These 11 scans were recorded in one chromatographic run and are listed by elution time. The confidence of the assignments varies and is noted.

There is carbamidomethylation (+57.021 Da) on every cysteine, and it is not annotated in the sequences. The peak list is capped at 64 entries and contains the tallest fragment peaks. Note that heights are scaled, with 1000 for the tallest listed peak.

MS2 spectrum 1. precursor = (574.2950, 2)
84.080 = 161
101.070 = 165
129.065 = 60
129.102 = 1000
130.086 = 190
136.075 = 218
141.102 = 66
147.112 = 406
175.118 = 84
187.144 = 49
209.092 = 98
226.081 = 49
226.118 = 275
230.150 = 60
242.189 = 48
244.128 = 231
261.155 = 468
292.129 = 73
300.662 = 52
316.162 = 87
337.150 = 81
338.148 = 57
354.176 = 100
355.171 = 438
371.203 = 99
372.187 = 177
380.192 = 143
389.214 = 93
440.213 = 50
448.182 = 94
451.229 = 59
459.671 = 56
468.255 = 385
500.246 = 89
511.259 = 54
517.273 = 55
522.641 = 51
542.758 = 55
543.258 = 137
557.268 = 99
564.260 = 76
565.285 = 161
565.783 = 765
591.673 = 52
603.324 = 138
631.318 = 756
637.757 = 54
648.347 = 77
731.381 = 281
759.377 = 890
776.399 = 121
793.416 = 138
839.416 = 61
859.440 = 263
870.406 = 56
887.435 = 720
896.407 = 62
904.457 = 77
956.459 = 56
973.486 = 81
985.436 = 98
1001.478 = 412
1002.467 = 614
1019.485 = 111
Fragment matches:
129.102: y1-H2O
759.377: b6
565.783: prec-NH3²⁺
631.318: b5
887.435: b7
261.155: y2
355.171: b3
1001.478: b8
147.112: y1
468.255: b4
731.381: a6
226.118: b4-NH3²⁺
859.440: a7
244.128: y2-NH3
136.075: Y immonium
130.086: y1-NH3
372.187: y3-NH3
101.070: Q immonium
84.080: K-NH3 immonium
565.285: prec-H2O²⁺
380.192: b6²⁺
793.416: y6
603.324: a5
776.399: y6-NH3
371.203: y3-H2O
389.214: y3
500.246: y4-NH3
316.162: b5²⁺
973.486: a8
292.129: internal YQ
451.229: b4-NH3
338.148: b3-NH3
870.406: b7-NH3
517.273: y4
Peptide: (+26.02)-RGDLYQQNK - 85%

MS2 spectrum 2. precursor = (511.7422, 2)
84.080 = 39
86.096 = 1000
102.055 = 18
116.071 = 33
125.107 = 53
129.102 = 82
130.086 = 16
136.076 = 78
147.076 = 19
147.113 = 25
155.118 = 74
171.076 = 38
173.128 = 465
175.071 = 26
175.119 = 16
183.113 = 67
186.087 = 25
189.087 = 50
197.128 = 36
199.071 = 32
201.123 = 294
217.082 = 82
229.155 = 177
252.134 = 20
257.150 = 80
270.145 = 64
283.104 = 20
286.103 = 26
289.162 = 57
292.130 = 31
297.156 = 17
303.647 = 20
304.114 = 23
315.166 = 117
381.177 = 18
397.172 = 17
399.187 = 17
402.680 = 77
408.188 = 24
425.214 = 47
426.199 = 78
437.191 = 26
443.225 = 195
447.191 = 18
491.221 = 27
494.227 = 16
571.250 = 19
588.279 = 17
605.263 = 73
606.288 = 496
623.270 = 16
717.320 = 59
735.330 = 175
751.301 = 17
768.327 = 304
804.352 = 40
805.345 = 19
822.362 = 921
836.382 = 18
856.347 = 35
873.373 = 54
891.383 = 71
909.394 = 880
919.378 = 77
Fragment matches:
86.096: L/I immonium
822.362: y7
909.394: y8
606.288: y5
173.128: a2
201.123: b2
443.225: y4
735.330: y6
315.166: y3
217.082: internal SE
129.102: y1-H2O
136.076: Y immonium
426.199: y4-NH3
402.680: y7-H2O²⁺
891.383: y8-H2O
183.113: b2-H2O
270.145: b3-H2O
717.320: y6-H2O
189.087: internal SE-CO
425.214: y4-H2O
804.352: y7-H2O
84.080: K-NH3 immonium
199.071: internal SE-H2O
292.130: internal YQ
286.103: internal SSE-H2O
175.071: internal SS
147.113: y1
304.114: internal SSE
303.647: y5²⁺
147.076: internal SS-CO
102.055: E immonium
297.156: y3-H2O
399.187: b4-H2O
130.086: y1-NH3
Peptide: LSSEYQN(-17.03)AK - 70%

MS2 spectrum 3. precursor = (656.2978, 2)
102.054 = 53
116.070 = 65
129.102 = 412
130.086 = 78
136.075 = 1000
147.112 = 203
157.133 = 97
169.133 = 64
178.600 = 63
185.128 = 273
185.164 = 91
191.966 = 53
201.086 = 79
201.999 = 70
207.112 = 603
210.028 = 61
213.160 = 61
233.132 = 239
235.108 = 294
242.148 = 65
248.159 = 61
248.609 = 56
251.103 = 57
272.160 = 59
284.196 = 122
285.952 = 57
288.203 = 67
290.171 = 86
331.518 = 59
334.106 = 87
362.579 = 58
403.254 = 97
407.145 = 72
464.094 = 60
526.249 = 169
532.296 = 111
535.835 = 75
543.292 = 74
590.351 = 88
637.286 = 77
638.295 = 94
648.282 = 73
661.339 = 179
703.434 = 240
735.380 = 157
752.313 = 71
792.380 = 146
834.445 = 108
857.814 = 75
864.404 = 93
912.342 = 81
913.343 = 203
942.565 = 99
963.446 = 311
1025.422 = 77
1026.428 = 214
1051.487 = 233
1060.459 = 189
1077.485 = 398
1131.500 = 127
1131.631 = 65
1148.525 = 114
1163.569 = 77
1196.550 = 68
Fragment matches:
136.075: Y immonium
207.112: a2
129.102: y1-H2O
1077.485: y9
963.446: y8
235.108: b2
147.112: y1
1060.459: y9-NH3
661.339: y5
792.380: y6
1131.500: y10-NH3
1148.525: y10
532.296: y4
403.254: y3
290.171: y2
130.086: y1-NH3
272.160: y2-H2O
102.054: E immonium
Peptide: YANGNMEELE(+14.02)K - 90%

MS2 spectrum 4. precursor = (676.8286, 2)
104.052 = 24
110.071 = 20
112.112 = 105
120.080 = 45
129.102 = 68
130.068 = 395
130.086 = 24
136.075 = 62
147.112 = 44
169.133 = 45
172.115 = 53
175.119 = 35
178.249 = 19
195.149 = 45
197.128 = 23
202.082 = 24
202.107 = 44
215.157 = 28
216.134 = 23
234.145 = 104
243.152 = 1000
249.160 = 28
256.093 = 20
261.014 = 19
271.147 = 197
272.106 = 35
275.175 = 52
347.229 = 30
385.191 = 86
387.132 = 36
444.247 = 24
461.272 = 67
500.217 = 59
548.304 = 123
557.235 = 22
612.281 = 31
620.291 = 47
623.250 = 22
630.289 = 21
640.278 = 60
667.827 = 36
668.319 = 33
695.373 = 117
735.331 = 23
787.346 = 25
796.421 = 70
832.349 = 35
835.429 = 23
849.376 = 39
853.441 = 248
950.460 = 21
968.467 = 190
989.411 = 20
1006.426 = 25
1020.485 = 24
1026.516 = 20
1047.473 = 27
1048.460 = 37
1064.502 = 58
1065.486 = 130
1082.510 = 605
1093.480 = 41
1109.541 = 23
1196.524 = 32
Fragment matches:
243.152: a2
1082.510: y10
853.441: y8
271.147: b2
968.467: y9
1065.486: y10-NH3
548.304: y5
695.373: y6
112.112: a1
234.145: y2
385.191: b3
796.421: y7
129.102: y1-H2O
461.272: y4
640.278: b6-H2O
500.217: b4
1064.502: y10-H2O
120.080: F immonium
147.112: y1
667.827: prec-H2O²⁺
668.319: prec-NH3²⁺
1196.524: y11-NH3
347.229: y3
1006.426: b9
787.346: b7-H2O
130.086: y1-NH3
202.082: internal SN
104.052: M immonium
444.247: y4-NH3
216.134: y2-H2O
835.429: y8-H2O
557.235: b5
950.460: y9-H2O
989.411: b9-NH3
Peptide: (+26.02)-LMNDGTFSNLSK - 55%

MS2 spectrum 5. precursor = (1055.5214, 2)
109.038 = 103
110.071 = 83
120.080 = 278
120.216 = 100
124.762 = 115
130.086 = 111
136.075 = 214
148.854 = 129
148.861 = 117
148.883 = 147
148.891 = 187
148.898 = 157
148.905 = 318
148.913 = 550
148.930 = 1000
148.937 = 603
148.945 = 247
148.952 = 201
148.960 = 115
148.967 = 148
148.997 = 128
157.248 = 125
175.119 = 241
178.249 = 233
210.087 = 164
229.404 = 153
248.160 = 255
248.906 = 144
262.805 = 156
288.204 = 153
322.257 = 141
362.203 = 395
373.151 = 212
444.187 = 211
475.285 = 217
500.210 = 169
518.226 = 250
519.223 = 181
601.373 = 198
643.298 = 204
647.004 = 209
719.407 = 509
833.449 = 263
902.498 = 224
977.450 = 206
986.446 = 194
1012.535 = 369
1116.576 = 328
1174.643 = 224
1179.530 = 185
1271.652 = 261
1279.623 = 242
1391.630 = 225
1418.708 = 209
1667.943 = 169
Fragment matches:
719.407: y6
362.203: y3
1116.576: y9-H2O
120.080: F immonium
833.449: y7
1271.652: y10
248.160: y2
518.226: b5-H2O
1391.630: b12
475.285: y4
1418.708: y11
130.086: y1-NH3
110.071: H immonium
Peptide: GTFTEVGFHW(+15.99)VNPFINTK - 35%; or GTFTEVGFH(+15.99)WVNPFINTK - 5%

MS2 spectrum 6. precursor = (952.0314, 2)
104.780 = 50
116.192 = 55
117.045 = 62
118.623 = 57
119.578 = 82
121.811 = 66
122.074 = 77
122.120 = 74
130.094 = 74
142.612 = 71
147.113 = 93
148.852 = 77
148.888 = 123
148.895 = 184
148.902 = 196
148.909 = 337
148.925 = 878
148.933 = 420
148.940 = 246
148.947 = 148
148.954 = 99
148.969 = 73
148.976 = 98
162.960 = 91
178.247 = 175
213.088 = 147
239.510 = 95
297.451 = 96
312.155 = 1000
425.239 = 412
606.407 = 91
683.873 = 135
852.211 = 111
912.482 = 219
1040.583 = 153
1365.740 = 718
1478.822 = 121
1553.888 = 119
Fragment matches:
312.155: b3
1365.740: y12
425.239: b4
912.482: y8
1040.583: y9
213.088: b2
1478.822: y13
147.113: y1
Peptide: (+26.02)-EGVIIPIDKPYGITSFK - 40%

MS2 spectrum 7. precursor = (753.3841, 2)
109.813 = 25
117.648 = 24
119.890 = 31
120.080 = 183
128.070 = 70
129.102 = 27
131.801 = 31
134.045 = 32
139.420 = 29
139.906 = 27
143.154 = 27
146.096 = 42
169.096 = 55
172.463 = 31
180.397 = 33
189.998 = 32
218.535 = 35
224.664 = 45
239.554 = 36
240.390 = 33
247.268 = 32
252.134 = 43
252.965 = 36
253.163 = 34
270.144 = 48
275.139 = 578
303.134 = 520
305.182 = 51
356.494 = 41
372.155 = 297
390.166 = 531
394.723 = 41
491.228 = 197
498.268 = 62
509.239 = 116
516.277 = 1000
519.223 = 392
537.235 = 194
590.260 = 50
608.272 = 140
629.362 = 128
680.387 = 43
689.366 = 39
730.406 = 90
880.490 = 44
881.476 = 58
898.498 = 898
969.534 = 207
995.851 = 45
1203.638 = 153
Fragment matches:
516.277: y5
898.498: y9
275.139: a2
390.166: b3
303.134: b2
519.223: b4-H2O
372.155: b3-H2O
969.534: y10
537.235: b4
120.080: F immonium
1203.638: y12
608.272: b5
629.362: y6
509.239: a4
730.406: y7
498.268: y5-H2O
881.476: y9-NH3
169.096: internal AP
305.182: y3
590.260: b5-H2O
270.144: internal PAT
880.490: y9-H2O
252.134: internal PAT-H2O
146.096: a1
129.102: y1-H2O
Peptide: (+26.02)-FESFAPATLPNTGK - 90%

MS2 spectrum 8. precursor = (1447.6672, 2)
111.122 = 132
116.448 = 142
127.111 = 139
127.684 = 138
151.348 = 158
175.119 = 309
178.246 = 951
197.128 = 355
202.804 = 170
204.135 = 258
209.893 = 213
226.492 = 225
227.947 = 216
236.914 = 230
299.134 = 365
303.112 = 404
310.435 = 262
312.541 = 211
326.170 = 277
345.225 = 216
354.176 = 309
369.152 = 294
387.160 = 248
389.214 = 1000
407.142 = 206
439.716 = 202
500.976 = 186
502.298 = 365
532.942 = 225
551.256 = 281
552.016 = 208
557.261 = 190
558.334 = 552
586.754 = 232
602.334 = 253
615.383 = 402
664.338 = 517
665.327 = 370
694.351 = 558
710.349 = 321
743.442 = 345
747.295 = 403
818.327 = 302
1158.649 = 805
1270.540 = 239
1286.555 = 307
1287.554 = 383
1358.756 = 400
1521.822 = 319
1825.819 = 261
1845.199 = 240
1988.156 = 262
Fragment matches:
389.214: y4
1158.649: y12
303.112: b3
615.383: y6
1358.756: y14
502.298: y5
299.134: internal PSN
743.442: y7
1521.822: y15
204.135: y2
Peptide: CAAPSNFDADYCYSLGTSAVQLIANGK as its M+1 isotope - 90%

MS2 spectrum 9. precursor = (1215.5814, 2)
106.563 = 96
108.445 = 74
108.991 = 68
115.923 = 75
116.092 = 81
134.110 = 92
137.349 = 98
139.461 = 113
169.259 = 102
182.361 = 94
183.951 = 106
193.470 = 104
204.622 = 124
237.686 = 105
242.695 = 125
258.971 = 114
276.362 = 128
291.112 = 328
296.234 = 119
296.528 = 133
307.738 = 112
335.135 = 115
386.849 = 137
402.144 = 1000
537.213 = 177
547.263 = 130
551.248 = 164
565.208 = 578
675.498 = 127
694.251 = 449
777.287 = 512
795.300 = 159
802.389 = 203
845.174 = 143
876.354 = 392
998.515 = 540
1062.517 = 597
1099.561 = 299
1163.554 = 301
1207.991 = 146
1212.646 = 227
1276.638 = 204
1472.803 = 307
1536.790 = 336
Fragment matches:
402.144: b3
1062.517: y9
565.208: b4
998.515: y9-CH4SO
777.287: b6-H2O
694.251: b5
876.354: b7-H2O
1536.790: y13
1472.803: y13-CH4SO
1163.554: y10
1099.561: y10-CH4SO
1212.646: y11-CH4SO
1276.638: y11
802.389: y7-CH4SO
537.213: a4
551.248: y4
795.300: b6
Peptide: (+27.99)-MNQYETVFILTPVLSDEQM(+15.99)K - 40%

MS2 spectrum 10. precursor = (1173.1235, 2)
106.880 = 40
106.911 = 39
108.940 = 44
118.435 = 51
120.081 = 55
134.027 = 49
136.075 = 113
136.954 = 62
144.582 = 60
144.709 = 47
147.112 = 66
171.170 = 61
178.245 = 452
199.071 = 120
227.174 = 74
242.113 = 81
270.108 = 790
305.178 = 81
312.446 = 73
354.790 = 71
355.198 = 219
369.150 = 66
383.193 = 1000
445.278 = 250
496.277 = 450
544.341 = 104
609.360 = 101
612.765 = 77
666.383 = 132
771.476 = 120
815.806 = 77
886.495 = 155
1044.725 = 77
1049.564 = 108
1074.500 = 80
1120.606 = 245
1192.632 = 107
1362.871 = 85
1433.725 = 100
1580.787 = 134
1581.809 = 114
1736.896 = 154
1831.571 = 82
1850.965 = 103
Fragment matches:
383.193: b4
270.108: b3
496.277: b5
445.278: y4
1120.606: y10
355.198: a4
886.495: y8
1736.896: y16
1580.787: y14
666.383: b7
199.071: b2
771.476: y7
136.075: Y immonium
1049.564: y9
544.341: y5
609.360: b6
1433.725: y13
242.113: a3
227.174: internal II
147.112: y1
120.081: F immonium
Peptide: (+26.02)-DGAIIIGVFNQAAYDNLVAQVK - 90%

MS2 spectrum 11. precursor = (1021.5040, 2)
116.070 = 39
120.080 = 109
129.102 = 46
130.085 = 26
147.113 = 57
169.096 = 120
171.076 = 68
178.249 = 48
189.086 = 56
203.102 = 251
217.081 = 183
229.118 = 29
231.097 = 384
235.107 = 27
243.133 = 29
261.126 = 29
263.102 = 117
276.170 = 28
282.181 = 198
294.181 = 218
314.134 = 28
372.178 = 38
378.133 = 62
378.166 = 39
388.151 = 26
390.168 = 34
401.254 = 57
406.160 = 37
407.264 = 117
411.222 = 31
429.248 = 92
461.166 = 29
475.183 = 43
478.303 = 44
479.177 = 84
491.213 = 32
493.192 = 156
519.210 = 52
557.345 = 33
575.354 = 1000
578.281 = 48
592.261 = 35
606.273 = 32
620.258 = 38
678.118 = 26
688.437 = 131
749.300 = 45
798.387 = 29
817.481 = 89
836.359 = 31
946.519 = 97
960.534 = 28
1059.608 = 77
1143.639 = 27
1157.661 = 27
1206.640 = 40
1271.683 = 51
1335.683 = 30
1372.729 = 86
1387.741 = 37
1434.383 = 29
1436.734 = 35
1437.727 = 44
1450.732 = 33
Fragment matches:
575.354: y5
231.097: b2
203.102: a2
294.181: y2
282.181: internal IPA
493.192: b4
688.437: y6
169.096: internal PA
263.102: internal FD
407.264: y3
120.080: F immonium
946.519: y8
429.248: internal PALF
817.481: y7
1372.729: y12-CH4SO
1059.608: y9
378.133: internal TEM(+15.99)
147.113: y1
519.210: internal EM(+15.99)LE
1271.683: y11-CH4SO
578.281: a5
129.102: y1-H2O
478.303: y4
1437.727: y12 iso1
475.183: b4-H2O
1206.640: y10
378.166: b3
372.178: internal LEE
406.160: internal E(+14.02)FD
1436.734: y12
390.168: internal EM(+15.99)L
606.273: b5
491.213: internal ITEM(+15.99)
411.222: internal EIPA
836.359: b7
1335.683: y11
243.133: internal LE
229.118: internal DI
261.126: internal M(+15.99)L
276.170: y2-H2O
235.107: internal FD-CO
130.085: y1-NH3
388.151: internal E(+14.02)FD-H2O
Peptide: SE(+14.02)FDITEM(+15.99)LEEIPALFK - 85%

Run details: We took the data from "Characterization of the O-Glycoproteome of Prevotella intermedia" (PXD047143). Species: Prevotella intermedia ATCC 25611 = DSM 20706. Conditions of this sample: strain: ATCC 25611. Digestion enzyme: trypsin. Analysis was carried out on Orbitrap Fusion Lumos.